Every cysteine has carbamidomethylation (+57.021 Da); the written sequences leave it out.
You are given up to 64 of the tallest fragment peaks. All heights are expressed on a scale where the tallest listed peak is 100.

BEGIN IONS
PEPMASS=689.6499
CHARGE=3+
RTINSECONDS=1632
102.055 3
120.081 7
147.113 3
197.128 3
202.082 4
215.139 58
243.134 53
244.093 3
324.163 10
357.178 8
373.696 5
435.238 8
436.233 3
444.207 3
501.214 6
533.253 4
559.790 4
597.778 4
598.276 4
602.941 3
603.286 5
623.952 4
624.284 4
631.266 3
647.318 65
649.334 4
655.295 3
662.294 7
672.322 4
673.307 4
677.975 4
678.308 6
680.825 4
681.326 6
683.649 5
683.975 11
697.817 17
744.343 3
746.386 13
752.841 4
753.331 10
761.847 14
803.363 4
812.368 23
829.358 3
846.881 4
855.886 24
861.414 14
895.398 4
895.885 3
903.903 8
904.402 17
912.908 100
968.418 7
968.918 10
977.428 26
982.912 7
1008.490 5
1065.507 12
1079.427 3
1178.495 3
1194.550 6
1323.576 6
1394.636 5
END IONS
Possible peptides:
- LENSTQAEEGFDVPDCKK [99%]
Mods: only the fixed ones
Formula: C86H135N23O34S
Calculated monoisotopic mass: 2065.9262 Da
Error: +0.8 ppm
Intensity explained: 89%
Bond coverage: 15 of 17
Order taken from the database: P14-D15, C16-K17
Peak labels: 102.055 is imm E | 120.081 is imm F | 147.113 is y1 | 197.128 is internal-VP | 202.082 is internal-NS | 215.139 is a2 | 243.134 is b2 | 244.093 is internal-EN | 324.163 is y5^2 | 357.178 is b3 | 373.696 is y6^2 | 435.238 is y3 | 444.207 is b4 | 501.214 is internal-PDCK | 533.253 is y9^2 | 597.778 is y10^2 | 598.276 is y10^2 13C | 647.318 is y5 | 655.295 is b6-18 | 662.294 is y11^2 | 673.307 is b6 | 683.649 is p-18^3 | 683.975 is p-17^3 | 697.817 is y12^2 | 744.343 is b7 | 746.386 is y6 | 752.841 is y13-18^2 | 753.331 is y13-17^2 | 761.847 is y13^2 | 803.363 is y14-18^2 | 812.368 is y14^2 | 846.881 is y15-18^2 | 855.886 is y15^2 | 861.414 is y7 | 903.903 is y16-18^2 | 904.402 is y16-17^2 | 912.908 is y16^2 | 968.418 is y17-18^2 | 968.918 is y17-17^2 | 977.428 is y17^2 | 1008.490 is y8 | 1065.507 is y9 | 1194.550 is y10 | 1323.576 is y11 | 1394.636 is y12

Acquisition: Experimental condition: run type: standard. Note that fragmentation was by HCD. No biological sample was used; the peptides were synthesised.